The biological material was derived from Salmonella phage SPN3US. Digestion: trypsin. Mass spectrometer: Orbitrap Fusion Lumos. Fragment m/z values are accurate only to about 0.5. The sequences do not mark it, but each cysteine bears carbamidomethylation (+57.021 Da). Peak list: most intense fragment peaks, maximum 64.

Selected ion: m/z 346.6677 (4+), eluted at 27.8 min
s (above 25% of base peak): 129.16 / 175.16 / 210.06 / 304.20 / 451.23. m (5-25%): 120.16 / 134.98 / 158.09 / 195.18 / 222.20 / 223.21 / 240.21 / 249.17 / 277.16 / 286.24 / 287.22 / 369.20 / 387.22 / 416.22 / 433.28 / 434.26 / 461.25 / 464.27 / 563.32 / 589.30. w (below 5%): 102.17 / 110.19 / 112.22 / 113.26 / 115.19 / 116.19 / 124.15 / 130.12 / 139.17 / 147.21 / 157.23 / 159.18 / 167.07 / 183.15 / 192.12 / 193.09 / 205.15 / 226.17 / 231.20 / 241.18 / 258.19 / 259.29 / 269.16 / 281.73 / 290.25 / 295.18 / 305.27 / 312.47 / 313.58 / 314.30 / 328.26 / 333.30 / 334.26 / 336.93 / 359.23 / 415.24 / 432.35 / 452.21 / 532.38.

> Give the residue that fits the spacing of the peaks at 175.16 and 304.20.
Gap of 129.04 observed, consistent with residue mass 129.04 for glutamate (E).

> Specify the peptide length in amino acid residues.
The peptide is 12 residues long.

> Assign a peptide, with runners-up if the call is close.
(pyro)-QLEAQLNDANER
Reliability: 95%

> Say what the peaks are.
175.16: y1; 210.06: y3++; 304.20: y2

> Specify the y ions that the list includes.
y1, y2 and y3.

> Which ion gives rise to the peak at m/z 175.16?
The signal at m/z 175.16 corresponds to y1, namely the last residue (R), charge 1+.

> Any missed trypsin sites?
There are none.